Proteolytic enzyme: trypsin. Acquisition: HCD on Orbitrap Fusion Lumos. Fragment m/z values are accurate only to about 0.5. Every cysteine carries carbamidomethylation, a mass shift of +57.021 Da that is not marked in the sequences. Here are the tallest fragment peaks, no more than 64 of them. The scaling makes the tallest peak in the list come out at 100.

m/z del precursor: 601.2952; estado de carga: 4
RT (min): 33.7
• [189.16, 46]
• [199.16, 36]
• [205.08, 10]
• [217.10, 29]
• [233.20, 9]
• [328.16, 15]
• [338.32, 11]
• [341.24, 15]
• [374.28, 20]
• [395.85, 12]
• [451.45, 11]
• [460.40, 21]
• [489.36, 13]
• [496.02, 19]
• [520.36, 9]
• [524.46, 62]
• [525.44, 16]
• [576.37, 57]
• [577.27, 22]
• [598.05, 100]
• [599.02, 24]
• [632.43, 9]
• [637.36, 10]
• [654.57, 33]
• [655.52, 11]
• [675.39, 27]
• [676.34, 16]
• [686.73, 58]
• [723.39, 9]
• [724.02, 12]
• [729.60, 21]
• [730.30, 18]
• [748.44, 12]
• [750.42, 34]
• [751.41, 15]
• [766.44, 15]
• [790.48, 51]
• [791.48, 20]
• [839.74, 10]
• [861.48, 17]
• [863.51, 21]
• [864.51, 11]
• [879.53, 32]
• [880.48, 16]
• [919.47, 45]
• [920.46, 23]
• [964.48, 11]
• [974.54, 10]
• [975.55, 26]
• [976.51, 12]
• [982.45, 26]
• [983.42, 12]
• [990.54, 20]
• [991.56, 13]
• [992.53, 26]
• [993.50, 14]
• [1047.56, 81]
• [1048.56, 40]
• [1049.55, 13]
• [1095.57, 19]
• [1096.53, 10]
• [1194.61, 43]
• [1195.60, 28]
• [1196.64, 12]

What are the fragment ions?
ion	m/z
y3	374.28
y4	489.36
y5	576.37
y6	675.39
y6++	338.32
y7	790.48
y7++	395.85
y8	919.47
y8++	460.40
y9	990.54
y9++	496.02
y10	1047.56
y10++	524.46
y11	1194.61
y11++	598.05
y12++	654.57
y16++	839.74
y21+++	686.73
b2	217.10
b11	982.45
b12	1095.57
b2-H2O	199.16
b3-H2O	328.16
b11-H2O	964.48
a2	189.16
y5 13C	577.27
y7 13C	791.48
y8 13C	920.46
b11 13C	983.42
y9 13C	991.56
y10 13C	1048.56
b12 13C	1096.53
y11 13C	1195.60

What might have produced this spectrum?
DTEGGAGHGSLIIFGAEDVSDAKR
Certainty: 99%

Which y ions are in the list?
y3, y4, y5, y6, y7, y8, y9, y10, y11, y12, y16 and y21.

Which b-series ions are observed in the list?
b2, b11 and b12.

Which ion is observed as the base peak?
Ion: y11++. m/z: 598.05. Corresponds to the last 11 residues (FGAEDVSDAKR), charge 2+.

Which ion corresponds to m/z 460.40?
m/z 460.40 corresponds to y8++, i.e. the last 8 residues (EDVSDAKR), charge 2+.